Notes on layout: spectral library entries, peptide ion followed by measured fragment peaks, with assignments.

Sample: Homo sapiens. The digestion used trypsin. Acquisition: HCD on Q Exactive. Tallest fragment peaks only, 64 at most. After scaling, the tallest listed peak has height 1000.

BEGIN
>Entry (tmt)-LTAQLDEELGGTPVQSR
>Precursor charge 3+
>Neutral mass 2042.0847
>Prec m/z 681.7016
#m/e  RelativeIntensity  assignment
158.09  53  y(1)-NH3
169.13  120  internal PV-CO
171.11  32  internal LG
175.12  136  y(1)
185.06  55
197.13  114  internal PV
215.14  36
216.10  50  internal QS
217.08  78  internal DE-CO
225.12  40
228.13  42  internal VQ
229.12  150  internal LD
230.17  199  tag ion
241.08  103  internal EE-H2O
245.08  251  internal DE
249.17  33
259.09  98  internal EE
262.15  73  y(2)
293.67  48  y(5)^2
315.26  73  a(1)
322.20  85
325.19  118  internal PVQ
340.15  34  internal LDE-H2O
343.25  197  b(1)
355.17  64
356.11  52  internal DEE-H2O
356.16  49
358.16  44  internal LDE
373.18  72  y(3)-NH3
374.12  61  internal DEE
390.21  108  y(3)
394.21  33
400.28  40
426.29  53  b(2)-H2O
444.30  245  b(2)
487.34  53  a(3)
489.28  63  y(4)
497.33  51  b(3)-H2O
515.34  459  b(3)
532.37  166
569.30  96  y(5)-NH3
586.33  516  y(5)
615.40  129  a(4)
643.40  1000  b(4)
672.39  101
687.38  75  y(6)
726.39  48  y(7)-H2O
728.49  47  a(5)
739.46  35  b(5)-NH3
744.40  244  y(7)
756.48  305  b(5)
757.40  52
783.41  180  y(8)-H2O
801.42  847  y(8)
842.49  44
854.49  32  b(6)-NH3
871.51  518  b(6)
896.50  56  y(9)-H2O
914.51  179  y(9)
972.56  55  a(7)
1000.55  231  b(7)
1043.55  46  y(10)
1101.60  72  a(8)
1129.59  255  b(8)
END
Certainty: 99%

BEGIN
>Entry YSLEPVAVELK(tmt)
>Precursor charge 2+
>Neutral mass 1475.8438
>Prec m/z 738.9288
#m/e  RelativeIntensity  assignment
120.08  128
136.08  474  imm Y
143.12  68  internal VA-CO
169.13  480  internal PV-CO
171.11  104  internal VA
173.13  214  internal SL-CO
175.12  118
176.16  65
186.15  35
187.11  438
188.16  86
196.14  33
197.13  479  internal PV
201.12  263  internal SL
214.16  68
215.10  228
215.14  74  internal LE-CO
223.11  189  a(2)
227.10  82  internal EP
229.12  79  internal VE
229.17  33
230.17  1000  tag ion
233.09  295  b(2)-H2O
243.13  168  internal LE
248.18  428
251.10  260  b(2)
268.17  442  internal PVA
280.17  124
286.14  139
300.11  57
300.16  58  internal AVE
301.21  62
330.17  67  internal SLE
339.24  104
343.16  141
346.18  362  b(3)-H2O
351.20  35
357.70  73
362.14  34
367.23  99  internal PVAV
376.28  966  y(1)
379.20  96
400.28  91
463.31  61
475.34  66
489.36  737  y(2)
495.29  92
496.28  94  internal PVAVE
499.34  114
600.39  120  y(3)-H2O
618.40  780  y(3)
637.86  53
663.41  34
673.44  156
688.38  81
717.47  537  y(4)
788.51  769  y(5)
794.46  75
880.48  91
887.58  185  y(6)
937.02  63
984.63  588  y(7)
1175.64  103
1375.75  67
END
Certainty: 99%

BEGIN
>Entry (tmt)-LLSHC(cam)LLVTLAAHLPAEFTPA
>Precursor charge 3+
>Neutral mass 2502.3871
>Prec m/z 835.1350
#m/e  RelativeIntensity  assignment
120.08  134  imm F
133.04  55  imm C(cam)
141.10  38
169.10  81  y(2)-H2O
181.11  36  internal AH-CO
187.11  1000  y(2)
209.10  37  internal AH
223.16  48  internal HL-CO
230.17  132  tag ion
251.15  80  internal HL
267.10  32
280.14  57  internal AAH
285.11  47
288.16  61  y(3)
298.14  135  internal PAE
315.26  37  a(1)
322.19  37  internal AHL
326.72  63
340.72  94  b(4)^2
343.25  100  b(1)
349.23  73
375.23  231
376.28  67
393.22  45  internal LAAH
406.74  218
417.21  39  y(4)-H2O
420.73  467  b(5)^2
431.77  138
445.21  47  internal PAEF
456.34  99  b(2)
463.28  80
477.28  361  b(6)^2
494.27  42
519.82  84
528.25  36
533.82  388  b(7)^2
543.37  169  b(3)
583.35  216  b(8)^2
607.36  69
624.87  492  b(9)-H2O^2
633.88  166  b(9)^2
652.43  51  a(4)
662.42  36  b(4)-H2O
680.43  159  b(4)
681.41  143  b(10)-H2O^2
690.42  63  b(10)^2
706.43  48
725.94  190  b(11)^2
761.46  93  b(12)^2
815.99  44
816.49  49
829.99  72  b(13)^2
840.46  102  b(5)
886.53  40  b(14)^2
953.55  90  b(6)
957.48  39
1066.63  124  b(7)
1165.70  125  b(8)
1248.74  54  b(9)-H2O
1266.75  38  b(9)
1361.82  47  b(10)-H2O
1379.82  38  b(10)
1450.87  109  b(11)
1521.90  151  b(12)
END
Certainty: 99%

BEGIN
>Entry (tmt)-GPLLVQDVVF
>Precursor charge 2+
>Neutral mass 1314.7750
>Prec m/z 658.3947
#m/e  RelativeIntensity  assignment
120.08  39  imm F
166.09  53  y(1)
171.15  11
181.06  11
187.11  36  internal DV-CO
198.09  11
199.07  11
215.10  14  internal DV
216.10  11  internal QD-CO
226.08  51
227.07  65
228.13  52  internal VQ
230.17  54  tag ion
244.09  228  internal QD
248.09  10
265.15  56  y(2)
287.19  49  b(1)
305.71  13
324.23  12  internal PLL
326.14  46
343.16  168  internal VQD
355.24  14
456.24  13  internal LVQD
469.33  105  a(3)
476.79  14
497.33  386  b(3)
582.42  174  a(4)
609.41  44
610.41  1000  b(4)
681.49  45  a(5)
709.48  396  b(5)
726.51  23
837.54  69  b(6)
935.55  11  b(7)-NH3
951.56  11
952.57  465  b(7)
1023.64  11  a(8)
1051.64  27  b(8)
END
Certainty: 99%

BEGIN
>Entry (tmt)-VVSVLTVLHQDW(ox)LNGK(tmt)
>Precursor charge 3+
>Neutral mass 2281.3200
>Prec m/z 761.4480
#m/e  RelativeIntensity  assignment
120.08  119
155.09  64
159.09  216  imm W
175.09  52
197.13  72
203.10  53
223.16  51  internal LH-CO
226.12  230
230.17  1000  tag ion
248.18  103
251.15  151  internal LH
266.13  172  internal HQ
285.12  68
301.24  161  a(1)
329.24  294  b(1)
339.20  102
346.12  70
363.14  65
376.28  193  y(1)
379.21  55  internal LHQ
381.15  132  internal HQD
405.77  245
414.77  145
428.31  234  b(2)
433.30  418  y(2)
455.30  131
494.24  69  internal LHQD
497.33  71  b(3)-H2O
515.34  316  b(3)
522.28  160
530.32  68  y(3)-NH3
547.34  535  y(3)
586.41  94  a(4)
589.38  53  b(9)^2
596.40  137  b(4)-H2O
604.31  52
614.41  588  b(4)
621.35  146
621.83  83  y(8)^2
660.43  211  y(4)
710.92  150  b(11)^2
727.49  521  b(5)
749.41  81
784.51  105
806.43  56
806.97  90
810.53  658  b(6)-H2O
811.96  57  b(12)^2
820.46  59
820.96  135
828.54  709  b(6)
844.49  421
862.50  208  y(5)
909.60  513  b(7)-H2O
919.52  58
927.61  260  b(7)
933.52  75
935.47  137
976.06  52
977.53  320  y(6)
1040.69  338  b(8)
1088.56  144  y(7)-NH3
1105.59  191  y(7)
1242.65  132  y(8)
END
Certainty: 90%